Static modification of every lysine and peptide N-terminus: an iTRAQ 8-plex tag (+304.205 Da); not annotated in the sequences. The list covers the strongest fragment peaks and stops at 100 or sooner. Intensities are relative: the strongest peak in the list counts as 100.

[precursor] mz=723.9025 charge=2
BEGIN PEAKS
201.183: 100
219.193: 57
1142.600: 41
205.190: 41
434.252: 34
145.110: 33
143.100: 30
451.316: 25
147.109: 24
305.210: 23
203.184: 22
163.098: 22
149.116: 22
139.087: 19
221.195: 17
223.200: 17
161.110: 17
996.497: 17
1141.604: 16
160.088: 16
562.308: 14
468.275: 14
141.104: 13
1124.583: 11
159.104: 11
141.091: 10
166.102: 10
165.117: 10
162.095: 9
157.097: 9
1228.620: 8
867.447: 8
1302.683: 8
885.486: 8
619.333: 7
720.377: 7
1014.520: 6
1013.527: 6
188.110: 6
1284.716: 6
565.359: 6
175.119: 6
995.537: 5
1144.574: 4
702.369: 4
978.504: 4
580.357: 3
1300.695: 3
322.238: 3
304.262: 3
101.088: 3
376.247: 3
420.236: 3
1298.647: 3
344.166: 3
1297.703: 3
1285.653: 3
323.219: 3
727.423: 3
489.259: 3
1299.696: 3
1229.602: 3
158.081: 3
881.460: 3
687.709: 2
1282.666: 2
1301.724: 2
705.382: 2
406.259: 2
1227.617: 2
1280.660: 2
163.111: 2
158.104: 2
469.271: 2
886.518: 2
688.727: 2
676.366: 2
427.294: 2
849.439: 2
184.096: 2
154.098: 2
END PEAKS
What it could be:
1) EQGTFEK, 0.99
Mods: only the fixed ones
Elemental formula: C50[13C]14H103N15[15N]2O20
Theoretical neutral mass: 1445.7976 Da
Precursor mass error: -4.9 ppm
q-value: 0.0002
Observed mass: 1445.790 Da
Peak identities: tag ion at 305.210, a1+ at 406.259, b1+ at 434.252, y1+ at 451.316, b2+ at 562.308, y2+ at 580.357, b3+ at 619.333, b4-H2O+ at 702.369, b4+ at 720.377, y3+ at 727.423, b5-H2O+ at 849.439, b5+ at 867.447, y5+ at 885.486, y6-H2O+ at 995.537, b6+ at 996.497

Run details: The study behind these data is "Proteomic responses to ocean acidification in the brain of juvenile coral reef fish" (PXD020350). In terms of species, the sample is from Acanthochromis polyacanthus. Experimental condition: material: whole brain; time: juvenile, 5 weeks old; extract: protein, tryptic peptides, SCX fractionated; mixed channels: control and elevated CO2 (short-term, long-term, inter-generational) for sensitive and tolerant parental phenotypes. enzyme=trypsin. Spectra from Q Exactive HF.